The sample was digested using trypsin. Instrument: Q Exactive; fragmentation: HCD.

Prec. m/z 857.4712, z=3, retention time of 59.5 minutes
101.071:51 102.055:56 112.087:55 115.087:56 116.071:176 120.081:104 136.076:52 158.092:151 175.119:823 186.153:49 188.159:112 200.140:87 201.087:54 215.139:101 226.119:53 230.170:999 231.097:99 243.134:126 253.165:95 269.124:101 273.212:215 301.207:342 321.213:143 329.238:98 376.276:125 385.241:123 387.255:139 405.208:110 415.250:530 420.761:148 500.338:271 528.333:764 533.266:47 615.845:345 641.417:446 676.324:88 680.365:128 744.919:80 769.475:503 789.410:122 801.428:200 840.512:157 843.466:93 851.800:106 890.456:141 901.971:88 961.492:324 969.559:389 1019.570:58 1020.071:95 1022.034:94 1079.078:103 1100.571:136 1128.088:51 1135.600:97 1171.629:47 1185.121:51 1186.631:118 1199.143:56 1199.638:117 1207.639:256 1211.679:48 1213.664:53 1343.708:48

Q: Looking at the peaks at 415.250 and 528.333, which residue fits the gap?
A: Gap 113.083: leucine or isoleucine (L/I), residue mass 113.084.

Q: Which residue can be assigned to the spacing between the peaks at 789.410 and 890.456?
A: The difference is 101.046, which corresponds to threonine (T), residue mass 101.048.

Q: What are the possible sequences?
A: [TMT6plex]-ANLLQAEIEELRATLE[Methyl]QTER
Certainty: 0.90

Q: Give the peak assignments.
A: 101.07 -> imm Q, 102.06 -> imm E, 112.09 -> imm R-NH3, 158.09 -> y1-NH3, 175.12 -> y1, 201.09 -> int(AE), 215.14 -> int(TL), 230.17 -> intact tag, 231.10 -> int(TE), 243.13 -> int(EI), 273.21 -> a1, 301.21 -> b1, 387.26 -> a2, 405.21 -> y3, 415.25 -> b2, 500.34 -> a3, 528.33 -> b3, 533.27 -> y4, 615.85 -> y10^2, 641.42 -> b4, 676.32 -> y5, 680.37 -> y11^2, 769.48 -> b5, 789.41 -> y6, 801.43 -> y13^2, 840.51 -> b6, 851.80 -> prec-NH3^3, 890.46 -> y7, 961.49 -> y8, 969.56 -> b7, 1019.57 -> b16^2, 1020.07 -> b16^2 13C, 1022.03 -> y17^2, 1100.57 -> y9-NH3, 1135.60 -> y19^2, 1211.68 -> b9

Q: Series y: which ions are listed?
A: y1, y3, y4, y5, y6, y7, y8, y10, y11, y13, y17 and y19.

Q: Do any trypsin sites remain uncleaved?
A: 1 (after R12).